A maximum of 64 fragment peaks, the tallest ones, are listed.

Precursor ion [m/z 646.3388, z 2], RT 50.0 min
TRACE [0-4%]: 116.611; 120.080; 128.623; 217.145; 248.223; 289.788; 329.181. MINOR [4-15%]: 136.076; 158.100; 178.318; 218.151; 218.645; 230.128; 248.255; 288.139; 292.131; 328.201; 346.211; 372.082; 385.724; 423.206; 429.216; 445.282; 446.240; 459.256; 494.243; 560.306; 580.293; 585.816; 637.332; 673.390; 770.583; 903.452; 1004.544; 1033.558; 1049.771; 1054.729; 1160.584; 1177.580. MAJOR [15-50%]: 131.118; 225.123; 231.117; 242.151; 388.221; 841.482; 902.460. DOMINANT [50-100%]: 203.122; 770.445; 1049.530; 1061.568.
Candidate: MVGYAPLTAPGSK, probability 0.99
Molecular formula: C58H94N14O17S
Calculated mass: 1290.6642 Da
Error: -0.9 ppm
Matched intensity: 49%
Backbone bonds with an ion: 8 of 12
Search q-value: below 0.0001
Neutral mass: 1290.663 Da
Assigned peaks: 770.445: y8 | 1061.568: y11 | 203.122: a2 | 841.482: y9 | 388.221: y4 | 231.117: b2 | 288.139: b3 | 385.724: y8^2 | 637.332: precursor-H2O^2 | 292.131: internal-GYA | 136.076: Y immonium | 1004.544: y10 | 459.256: y5 | 560.306: y6 | 673.390: y7

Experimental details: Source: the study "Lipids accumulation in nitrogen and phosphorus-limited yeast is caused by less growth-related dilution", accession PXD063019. The study covers Yarrowia lipolytica and Rhodotorula toruloides. The sample: strain: IFO0880; material: cells; method: label-free data-dependent acquisition, Orbitrap Fusion Lumos. Proteins were digested with trypsin. Fragmentation type: HCD.